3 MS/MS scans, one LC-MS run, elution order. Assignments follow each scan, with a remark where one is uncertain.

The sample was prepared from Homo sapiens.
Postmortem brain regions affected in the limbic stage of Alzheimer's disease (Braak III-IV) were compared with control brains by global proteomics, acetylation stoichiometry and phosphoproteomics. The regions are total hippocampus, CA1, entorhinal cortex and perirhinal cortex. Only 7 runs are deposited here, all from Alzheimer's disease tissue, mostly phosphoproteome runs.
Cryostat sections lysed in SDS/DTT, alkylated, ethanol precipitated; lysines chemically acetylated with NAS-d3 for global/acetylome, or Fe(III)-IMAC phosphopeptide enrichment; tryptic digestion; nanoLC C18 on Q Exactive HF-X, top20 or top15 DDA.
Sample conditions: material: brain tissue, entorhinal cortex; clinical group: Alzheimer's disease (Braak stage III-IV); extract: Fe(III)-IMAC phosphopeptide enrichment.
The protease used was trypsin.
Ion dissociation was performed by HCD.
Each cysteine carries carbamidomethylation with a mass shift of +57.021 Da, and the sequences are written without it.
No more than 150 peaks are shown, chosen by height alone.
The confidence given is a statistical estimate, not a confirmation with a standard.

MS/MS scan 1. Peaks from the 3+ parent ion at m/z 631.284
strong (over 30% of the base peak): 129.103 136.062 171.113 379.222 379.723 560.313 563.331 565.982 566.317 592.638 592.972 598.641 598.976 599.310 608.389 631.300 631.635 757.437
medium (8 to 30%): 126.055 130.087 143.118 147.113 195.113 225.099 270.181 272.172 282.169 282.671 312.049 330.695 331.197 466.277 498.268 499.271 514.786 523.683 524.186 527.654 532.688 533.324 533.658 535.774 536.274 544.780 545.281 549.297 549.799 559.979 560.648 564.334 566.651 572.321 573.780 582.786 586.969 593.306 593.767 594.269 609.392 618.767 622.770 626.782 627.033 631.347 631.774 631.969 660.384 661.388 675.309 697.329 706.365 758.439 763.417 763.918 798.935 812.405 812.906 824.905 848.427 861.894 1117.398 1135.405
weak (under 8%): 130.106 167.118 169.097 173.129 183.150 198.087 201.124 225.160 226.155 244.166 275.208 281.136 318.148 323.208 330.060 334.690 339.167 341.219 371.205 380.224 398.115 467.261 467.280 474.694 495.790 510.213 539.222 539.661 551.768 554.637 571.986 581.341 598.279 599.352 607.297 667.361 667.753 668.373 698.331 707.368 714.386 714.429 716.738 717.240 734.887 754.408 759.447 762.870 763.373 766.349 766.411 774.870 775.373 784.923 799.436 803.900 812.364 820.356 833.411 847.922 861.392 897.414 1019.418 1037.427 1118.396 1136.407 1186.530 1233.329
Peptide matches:
#1 SHSGTS[Phospho]PDNTAPPPPPPR (confidence 50%)
#2 SHSGT[Phospho]SPDNTAPPPPPPR (confidence 20%)
#3 SHS[Phospho]GTSPDNTAPPPPPPR (confidence 15%)
Organism: Homo sapiens
Annotation under the best match:
- 225.10: b2
- 272.17: y2
- 282.17: y5^2
- 282.67: y5^2 M+1
- 330.70: y6^2
- 331.20: y6^2 M+1
- 379.22: y7^2
- 379.72: y7^2 M+1
- 380.22: y7^2 M+2
- 466.28: y4
- 467.28: y4 M+1
- 523.68: b10-H2O^2
- 524.19: b10-H2O^2 M+1
- 532.69: b10^2
- 539.22: b6-H3PO4
- 563.33: y5
- 564.33: y5 M+1
- 660.38: y6
- 661.39: y6 M+1
- 757.44: y7
- 758.44: y7 M+1
- 759.45: y7 M+2
- 1037.43: b11-H3PO4
- 1117.40: b11-H2O
- 1118.40: b11-H2O M+1
- 1135.41: b11
- 1136.41: b11 M+1

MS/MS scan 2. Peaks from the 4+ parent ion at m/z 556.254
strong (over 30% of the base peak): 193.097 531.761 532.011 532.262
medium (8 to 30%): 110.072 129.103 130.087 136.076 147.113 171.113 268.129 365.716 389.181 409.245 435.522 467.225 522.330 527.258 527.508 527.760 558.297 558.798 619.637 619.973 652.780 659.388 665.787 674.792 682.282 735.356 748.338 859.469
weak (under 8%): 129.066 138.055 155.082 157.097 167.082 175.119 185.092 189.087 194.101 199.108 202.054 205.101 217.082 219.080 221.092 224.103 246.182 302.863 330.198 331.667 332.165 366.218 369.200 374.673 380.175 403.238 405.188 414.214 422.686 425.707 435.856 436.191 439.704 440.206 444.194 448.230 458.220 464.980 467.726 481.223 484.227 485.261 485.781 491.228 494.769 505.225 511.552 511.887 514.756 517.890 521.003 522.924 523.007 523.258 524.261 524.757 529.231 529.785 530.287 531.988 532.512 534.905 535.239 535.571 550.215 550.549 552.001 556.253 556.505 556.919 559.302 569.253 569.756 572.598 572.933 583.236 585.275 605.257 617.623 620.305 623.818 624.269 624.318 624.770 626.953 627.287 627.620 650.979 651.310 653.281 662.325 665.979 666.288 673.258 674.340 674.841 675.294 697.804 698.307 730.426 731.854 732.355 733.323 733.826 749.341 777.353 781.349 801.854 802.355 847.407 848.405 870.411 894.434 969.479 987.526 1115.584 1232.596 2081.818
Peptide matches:
#1 SPT[Phospho]HEKN[Deamidated]TMGAQEAHIYVK (confidence 90%)
Molecular formula: C92H145N26O34PS
Calculated mass: 2220.9875 Da
Organism: Homo sapiens
Stretches of unproven order: S1-P2, H4-K6
Annotation:
- 110.07: immonium H
- 129.07: GA internal
- 129.10: y1-H2O
- 130.09: y1-NH3
- 136.08: immonium Y
- 147.11: y1
- 157.10: a2
- 167.08: b2-H2O
- 185.09: b2
- 189.09: N[Deamidated]T-CO internal
- 217.08: N[Deamidated]T internal
- 246.18: y2
- 268.13: b3-H3PO4
- 330.20: y5^2
- 331.67: b6-H3PO4^2
- 365.72: y6^2
- 366.22: y6^2 M+1
- 389.18: b7-H3PO4^2
- 405.19: b4-H3PO4
- 409.25: y3
- 414.21: HIY internal
- 439.70: b8-H3PO4^2
- 440.21: b8-H3PO4^2 M+1
- 464.98: y16^4
- 485.26: y8-H2O^2
- 505.23: b9-H3PO4^2
- 522.33: y4
- 529.79: y9^2
- 530.29: y9^2 M+1
- 531.76: prec-H3PO4^4
- 532.01: prec-H3PO4^4 M+1
- 532.26: prec-H3PO4^4 M+2
- 532.51: prec-H3PO4^4 M+3
- 552.00: prec-NH3^4
- 556.25: prec^4
- 556.51: prec^4 M+1
- 558.30: y10^2
- 558.80: y10^2 M+1
- 559.30: y10^2 M+2
- 569.25: b11-H3PO4^2
- 569.76: b11-H3PO4^2 M+1
- 605.26: b16^3
- 619.64: y16^3
- 619.97: y16^3 M+1
- 620.31: y16^3 M+2
- 623.82: y11^2
- 624.32: y11^2 M+1
- 659.39: y5
- 662.33: b6-H3PO4
- 674.34: y12^2
- 674.84: y12^2 M+1
- 697.80: b13-H3PO4^2
- 698.31: b13-H3PO4^2 M+1
- 730.43: y6
- 731.85: y13^2
- 732.36: y13^2 M+1
- 733.32: b14-H3PO4^2
- 733.83: b14-H3PO4^2 M+1
- 777.35: b7-H3PO4
- 801.85: b15-H3PO4^2
- 802.36: b15-H3PO4^2 M+1
- 859.47: y7
- 987.53: y8
- 1115.58: y10

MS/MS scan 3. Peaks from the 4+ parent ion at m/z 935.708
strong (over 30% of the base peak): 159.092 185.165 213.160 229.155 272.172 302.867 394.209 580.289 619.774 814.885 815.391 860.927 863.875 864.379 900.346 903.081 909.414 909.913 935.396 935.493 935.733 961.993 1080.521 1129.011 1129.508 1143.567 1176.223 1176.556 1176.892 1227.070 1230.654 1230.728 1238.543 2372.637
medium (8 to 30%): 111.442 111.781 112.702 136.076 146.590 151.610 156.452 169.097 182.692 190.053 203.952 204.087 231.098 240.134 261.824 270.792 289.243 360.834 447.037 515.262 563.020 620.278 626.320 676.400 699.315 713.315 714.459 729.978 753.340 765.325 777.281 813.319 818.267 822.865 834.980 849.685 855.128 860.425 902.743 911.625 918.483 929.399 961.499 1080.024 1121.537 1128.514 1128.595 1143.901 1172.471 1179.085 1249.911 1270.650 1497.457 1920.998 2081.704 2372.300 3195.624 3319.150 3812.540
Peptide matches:
#1 LHVAPTGEAPTYVNTQQIPPQAWPAAVSSAESS[Phospho]PR as its M+2 isotope (confidence 40%)
#2 LHVAPTGEAPTYVNTQQIPPQAWPAAVSSAES[Phospho]SPR as its M+2 isotope (confidence 10%)
#3 LHVAPTGEAPTYVNTQQIPPQAWPAAVSS[Phospho]AESSPR as its M+2 isotope (confidence 5%)
Annotation under the best match:
- 136.08: immonium Y
- 159.09: immonium W
- 272.17: y2
- 394.21: b8-H2O^2
- 619.77: y12^2
- 620.28: y12^2 M+1
- 813.32: y7
- 860.43: y17-H3PO4^2
- 860.93: y17-H3PO4^2 M+1
- 900.35: y8
- 909.41: y17^2
- 909.91: y17^2 M+1
- 1238.54: y12
- 1921.00: b18